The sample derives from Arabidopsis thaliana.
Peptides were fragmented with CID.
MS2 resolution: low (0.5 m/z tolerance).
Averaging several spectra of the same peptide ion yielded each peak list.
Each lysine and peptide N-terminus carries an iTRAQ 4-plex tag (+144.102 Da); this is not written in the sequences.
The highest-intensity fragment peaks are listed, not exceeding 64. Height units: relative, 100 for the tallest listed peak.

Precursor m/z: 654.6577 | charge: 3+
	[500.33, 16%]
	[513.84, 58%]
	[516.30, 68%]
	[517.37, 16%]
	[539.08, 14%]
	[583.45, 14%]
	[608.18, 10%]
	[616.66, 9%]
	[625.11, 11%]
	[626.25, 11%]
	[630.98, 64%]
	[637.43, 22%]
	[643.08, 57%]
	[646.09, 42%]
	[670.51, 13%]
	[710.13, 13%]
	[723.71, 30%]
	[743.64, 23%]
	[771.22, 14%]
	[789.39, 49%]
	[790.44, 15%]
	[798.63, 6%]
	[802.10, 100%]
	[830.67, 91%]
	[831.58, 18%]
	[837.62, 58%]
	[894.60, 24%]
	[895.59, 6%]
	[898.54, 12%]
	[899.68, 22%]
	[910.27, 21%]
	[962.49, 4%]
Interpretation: HETASIDQFSWGVANR - confident, 99%
Calculated monoisotopic mass: 1960.9513 Da
Protein: Glutamine synthetase, chloroplastic/mitochondrial (GLN2, Q43127)
Residues: 354-369
Organism: Arabidopsis thaliana
Annotated peaks: 516.30 = y5, 789.39 = y7, 583.45 = b4, 670.51 = b5, 898.54 = b7, 513.84 = b8(2+), 630.98 = b10(2+), 802.10 = b13(2+), 837.62 = b14(2+), 894.60 = b15(2+), 743.64 = b12-H2O(2+), 517.37 = y5 M+1, 790.44 = y7 M+1